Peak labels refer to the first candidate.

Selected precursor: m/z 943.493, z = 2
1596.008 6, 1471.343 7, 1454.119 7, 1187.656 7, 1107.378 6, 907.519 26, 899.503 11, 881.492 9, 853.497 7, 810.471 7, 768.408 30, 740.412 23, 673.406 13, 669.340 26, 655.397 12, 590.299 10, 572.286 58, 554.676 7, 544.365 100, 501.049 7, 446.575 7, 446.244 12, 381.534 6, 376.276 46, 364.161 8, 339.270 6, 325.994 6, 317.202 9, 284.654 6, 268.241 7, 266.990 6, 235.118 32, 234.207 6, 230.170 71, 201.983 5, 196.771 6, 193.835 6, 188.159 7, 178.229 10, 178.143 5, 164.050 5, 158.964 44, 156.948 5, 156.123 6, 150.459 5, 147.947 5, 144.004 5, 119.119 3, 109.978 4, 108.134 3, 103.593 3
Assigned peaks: [(544.37, "y3"), (230.17, "whole tag"), (572.29, "b4-H3PO4"), (376.28, "y1"), (235.12, "PH internal"), (768.41, "b6-H3PO4"), (669.34, "b5-H3PO4"), (907.52, "y6"), (673.41, "y4"), (446.24, "b2"), (655.40, "y4-H2O"), (881.49, "b7-H3PO4"), (317.20, "b1"), (364.16, "PHE internal"), (810.47, "y5")]
Rank 1: [TMT6plex]-SEGS[Phospho]PVLPHEPAK[TMT6plex]
Assignment confidence: firm
Modifications: a TMT 6/10/11-plex tag on the N-terminus, phosphorylation on S4 and a TMT 6/10/11-plex tag on K13 | Molecular formula: C75[13C]8H135N18[15N]2O27P | Calculated monoisotopic mass: 1884.9752 Da | Backbone bonds with an ion: 7 of 12 | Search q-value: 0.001 | Protein's organism: Homo sapiens | Precursor neutral mass: 1884.971 Da | Order not fixed by the main ion series: G3-L7, P11-A12

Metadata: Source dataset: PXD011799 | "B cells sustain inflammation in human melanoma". The specimen is from Homo sapiens. The study asks how melanoma-secreted factors change tumor-associated and peripheral blood B cells. EBV-immortalized B cells from melanoma patients were cultured in autologous melanoma-conditioned medium or control (mock) medium and profiled by TMT-labelled proteomics and phosphoproteomics alongside RNA-seq. Conditions of this sample: material: EBV-immortalized B cells (peripheral blood and tumor-associated); extract: TiO2 phosphopeptide enrichment; fraction: 9. Enzymatic digestion was performed using trypsin. Setup: Orbitrap Fusion Lumos, HCD.